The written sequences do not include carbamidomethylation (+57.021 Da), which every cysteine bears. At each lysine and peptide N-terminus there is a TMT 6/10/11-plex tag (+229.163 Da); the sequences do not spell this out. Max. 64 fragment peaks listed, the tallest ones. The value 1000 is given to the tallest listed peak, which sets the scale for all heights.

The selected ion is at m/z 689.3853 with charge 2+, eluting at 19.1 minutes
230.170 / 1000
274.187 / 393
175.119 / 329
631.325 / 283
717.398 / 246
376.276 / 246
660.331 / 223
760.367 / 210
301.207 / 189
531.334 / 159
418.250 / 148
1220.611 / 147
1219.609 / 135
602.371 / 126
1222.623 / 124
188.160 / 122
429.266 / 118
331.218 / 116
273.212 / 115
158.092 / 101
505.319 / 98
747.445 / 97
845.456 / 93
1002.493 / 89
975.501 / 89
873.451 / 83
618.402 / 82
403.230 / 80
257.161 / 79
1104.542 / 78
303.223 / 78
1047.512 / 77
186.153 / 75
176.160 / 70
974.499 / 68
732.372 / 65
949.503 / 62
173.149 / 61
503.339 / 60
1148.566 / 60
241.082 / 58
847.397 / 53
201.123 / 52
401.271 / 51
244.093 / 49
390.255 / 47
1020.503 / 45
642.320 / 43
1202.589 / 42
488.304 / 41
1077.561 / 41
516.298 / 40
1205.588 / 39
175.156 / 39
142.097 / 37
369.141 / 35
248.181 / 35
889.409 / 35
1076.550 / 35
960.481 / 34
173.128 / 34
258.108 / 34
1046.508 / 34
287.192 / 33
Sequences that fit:
#1 AQSDELEK (very strong)
Calculated monoisotopic mass: 1376.7553 Da; Mass error: +0.5 ppm; Intensity explained: 41%; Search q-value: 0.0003; Source protein: Formin 2 (Fmn2, A0A8I6AUE2); Residues: 1277-1284; Organism: Rattus norvegicus; Precursor neutral mass: 1376.756 Da
Peak identities:
230.170 / 1000 "tag ion"
274.187 / 393 "?"
175.119 / 329 "?"
631.325 / 283 "b4"
717.398 / 246 "?"
376.276 / 246 "y1"
660.331 / 223 "?"
760.367 / 210 "b5"
301.207 / 189 "b1"
531.334 / 159 "?"
418.250 / 148 "?"
1220.611 / 147 "?"
1219.609 / 135 "?"
602.371 / 126 "?"
1222.623 / 124 "?"
188.160 / 122 "?"
429.266 / 118 "b2"
331.218 / 116 "?"
273.212 / 115 "a1"
158.092 / 101 "?"
505.319 / 98 "y2"
747.445 / 97 "y4"
845.456 / 93 "?"
1002.493 / 89 "b7"
975.501 / 89 "?"
873.451 / 83 "b6"
618.402 / 82 "y3"
403.230 / 80 "?"
257.161 / 79 "?"
1104.542 / 78 "?"
303.223 / 78 "?"
1047.512 / 77 "?"
186.153 / 75 "?"
176.160 / 70 "?"
974.499 / 68 "?"
732.372 / 65 "a5"
949.503 / 62 "y6"
173.149 / 61 "?"
503.339 / 60 "?"
1148.566 / 60 "?"
241.082 / 58 "?"
847.397 / 53 "?"
201.123 / 52 "?"
401.271 / 51 "a2"
244.093 / 49 "?"
390.255 / 47 "?"
1020.503 / 45 "?"
642.320 / 43 "?"
1202.589 / 42 "?"
488.304 / 41 "a3"
1077.561 / 41 "y7"
516.298 / 40 "b3"
1205.588 / 39 "?"
175.156 / 39 "?"
142.097 / 37 "?"
369.141 / 35 "?"
248.181 / 35 "?"
889.409 / 35 "?"
1076.550 / 35 "?"
960.481 / 34 "?"
173.128 / 34 "?"
258.108 / 34 "?"
1046.508 / 34 "?"
287.192 / 33 "?"
Likely co-fragmented peptide: TSLADQEEVR, 2+, precursor 688.87. Ions: y1 at 175.12, y2 at 274.19, y3 at 403.23, b2 at 418.25, b3 at 531.33, b4 at 602.37, y5 at 660.33, b5 at 717.40, b6 at 845.46, b7 at 974.50, y9 at 1046.51

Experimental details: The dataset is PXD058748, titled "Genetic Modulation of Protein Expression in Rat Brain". The sample material stems from Rattus norvegicus. Sample details: material: whole brain. The digestion used trypsin. Precursors were fragmented using HCD; instrument: Orbitrap Fusion.